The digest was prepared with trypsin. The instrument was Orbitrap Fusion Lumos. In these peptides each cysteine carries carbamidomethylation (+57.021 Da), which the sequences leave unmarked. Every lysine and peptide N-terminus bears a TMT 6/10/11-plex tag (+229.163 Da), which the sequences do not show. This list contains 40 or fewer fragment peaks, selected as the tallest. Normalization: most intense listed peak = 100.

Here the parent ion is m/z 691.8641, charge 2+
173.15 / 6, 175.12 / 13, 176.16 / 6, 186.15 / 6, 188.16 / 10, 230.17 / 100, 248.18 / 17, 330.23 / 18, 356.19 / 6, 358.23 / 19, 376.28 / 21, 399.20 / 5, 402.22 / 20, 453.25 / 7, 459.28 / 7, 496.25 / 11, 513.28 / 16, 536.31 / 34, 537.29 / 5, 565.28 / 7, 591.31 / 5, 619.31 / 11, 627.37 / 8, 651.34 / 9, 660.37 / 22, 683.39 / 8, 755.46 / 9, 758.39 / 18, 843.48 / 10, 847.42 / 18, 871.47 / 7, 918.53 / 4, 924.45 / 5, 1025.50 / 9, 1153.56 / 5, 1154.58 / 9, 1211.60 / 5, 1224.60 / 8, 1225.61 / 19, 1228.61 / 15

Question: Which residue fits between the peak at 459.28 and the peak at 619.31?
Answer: A residue mass of 160.03, that of cysteine (C) with carbamidomethylation, matches the observed gap of 160.03.

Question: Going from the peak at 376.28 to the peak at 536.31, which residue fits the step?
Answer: The spacing of 160.03 matches cysteine (C) with carbamidomethylation, whose residue mass is 160.03.

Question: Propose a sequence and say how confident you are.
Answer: QTCLDCK
Probability correct: 99%
Alternative assignments: none

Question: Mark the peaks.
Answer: 230.17: cleaved tag, 330.23: a(1), 358.23: b(1), 376.28: y(1), 459.28: b(2), 536.31: y(2), 591.31: a(3), 619.31: b(3), 651.34: y(3), 847.42: b(5), 924.45: y(5), 1025.50: y(6)

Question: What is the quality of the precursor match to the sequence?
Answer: The deviation from the calculated m/z of 691.8623 is +2.7 ppm.

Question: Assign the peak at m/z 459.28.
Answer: Peak at m/z 459.28, assigned b(2): the first 2 residues (QT), charge 1+.

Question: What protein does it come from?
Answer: E3 ubiquitin-protein ligase rififylin (Rffl, Q6ZQM0), residues 75 to 81.

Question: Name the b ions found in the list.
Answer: b1, b2, b3 and b5.